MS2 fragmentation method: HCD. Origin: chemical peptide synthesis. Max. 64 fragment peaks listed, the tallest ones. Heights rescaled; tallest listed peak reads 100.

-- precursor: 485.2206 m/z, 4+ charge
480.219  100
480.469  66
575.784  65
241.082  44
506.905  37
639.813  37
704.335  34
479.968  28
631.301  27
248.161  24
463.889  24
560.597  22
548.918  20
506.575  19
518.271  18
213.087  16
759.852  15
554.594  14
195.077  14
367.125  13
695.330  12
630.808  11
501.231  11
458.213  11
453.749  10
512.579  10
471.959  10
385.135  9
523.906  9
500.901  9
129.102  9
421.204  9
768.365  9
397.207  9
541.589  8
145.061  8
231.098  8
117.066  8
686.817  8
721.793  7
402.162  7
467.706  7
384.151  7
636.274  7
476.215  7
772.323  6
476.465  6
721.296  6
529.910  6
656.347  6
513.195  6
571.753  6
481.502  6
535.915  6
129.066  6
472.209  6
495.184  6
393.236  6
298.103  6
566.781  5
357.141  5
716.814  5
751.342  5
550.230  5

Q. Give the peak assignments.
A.
575.784: y9++
241.082: b2-H2O
639.813: y10++
704.335: y11++
631.301: y10-NH3++
248.161: y2
560.597: y14+++
518.271: y8++
759.852: y12-NH3++
695.330: y11-H2O++
630.808: y10-H2O++
453.749: y7++
512.579: y12+++
385.135: b4-H2O
129.102: y1-H2O
768.365: y12++
397.207: y6++
541.589: y13+++
145.061: internal GS
231.098: a2
117.066: internal GS-CO
402.162: internal EGSQ
656.347: y5
513.195: b5-H2O
298.103: b3-H2O
566.781: y9-H2O++

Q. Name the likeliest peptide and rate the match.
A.
1) EEGSQEQDELHHRDTK - 0.99